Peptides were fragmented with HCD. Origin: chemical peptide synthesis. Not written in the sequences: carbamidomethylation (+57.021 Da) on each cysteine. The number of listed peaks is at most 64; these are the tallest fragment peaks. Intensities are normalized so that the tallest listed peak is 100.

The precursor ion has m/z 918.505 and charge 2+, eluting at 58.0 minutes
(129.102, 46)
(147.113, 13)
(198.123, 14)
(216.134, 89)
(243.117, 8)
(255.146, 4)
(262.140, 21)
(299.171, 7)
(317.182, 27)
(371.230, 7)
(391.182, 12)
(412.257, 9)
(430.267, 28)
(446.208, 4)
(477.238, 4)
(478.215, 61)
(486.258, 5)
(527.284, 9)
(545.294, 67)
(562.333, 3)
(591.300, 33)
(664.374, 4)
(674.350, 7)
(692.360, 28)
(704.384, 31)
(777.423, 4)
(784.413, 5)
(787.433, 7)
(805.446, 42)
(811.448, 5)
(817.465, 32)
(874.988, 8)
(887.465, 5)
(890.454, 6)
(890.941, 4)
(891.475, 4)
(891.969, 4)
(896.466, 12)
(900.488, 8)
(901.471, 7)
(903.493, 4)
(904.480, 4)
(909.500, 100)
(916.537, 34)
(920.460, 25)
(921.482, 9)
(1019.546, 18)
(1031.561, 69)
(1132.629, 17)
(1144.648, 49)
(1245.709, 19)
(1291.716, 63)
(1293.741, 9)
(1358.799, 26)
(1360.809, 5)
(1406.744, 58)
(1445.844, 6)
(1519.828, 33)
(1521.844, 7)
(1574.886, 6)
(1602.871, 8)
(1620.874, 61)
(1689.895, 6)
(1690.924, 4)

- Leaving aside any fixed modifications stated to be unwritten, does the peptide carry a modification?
  No.

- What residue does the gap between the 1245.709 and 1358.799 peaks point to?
  The gap equals 113.090 and corresponds to leucine or isoleucine (L/I), which has a residue mass of 113.084.

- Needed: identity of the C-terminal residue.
  Lysine (K).

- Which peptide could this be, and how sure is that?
  SKTLDFIDVLLLSEDK (prob. 99%)

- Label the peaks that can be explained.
  * 129.102 = y1-H2O
* 147.113 = y1
* 198.123 = b2-H2O
* 216.134 = b2
* 262.140 = y2
* 299.171 = b3-H2O
* 317.182 = b3
* 391.182 = y3
* 412.257 = b4-H2O
* 430.267 = b4
* 477.238 = internal TLDF
* 478.215 = y4
* 527.284 = b5-H2O
* 545.294 = b5
* 591.300 = y5
* 674.350 = b6-H2O
* 692.360 = b6
* 704.384 = y6
* 787.433 = b7-H2O
* 805.446 = b7
* 817.465 = y7
* 874.988 = y15^2
* 909.500 = p-H2O^2
* 916.537 = y8
* 1019.546 = b9
* 1031.561 = y9
* 1132.629 = b10
* 1144.648 = y10
* 1245.709 = b11
* 1291.716 = y11
* 1358.799 = b12
* 1406.744 = y12
* 1519.828 = y13
* 1602.871 = y14-H2O
* 1620.874 = y14
* 1689.895 = b15

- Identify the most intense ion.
  The signal at m/z 909.500 is annotated p-H2O^2: the whole peptide after loss of water.

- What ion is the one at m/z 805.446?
  m/z: 805.446 | Ion: b7 | Description: the first 7 residues (SKTLDFI), charge 1+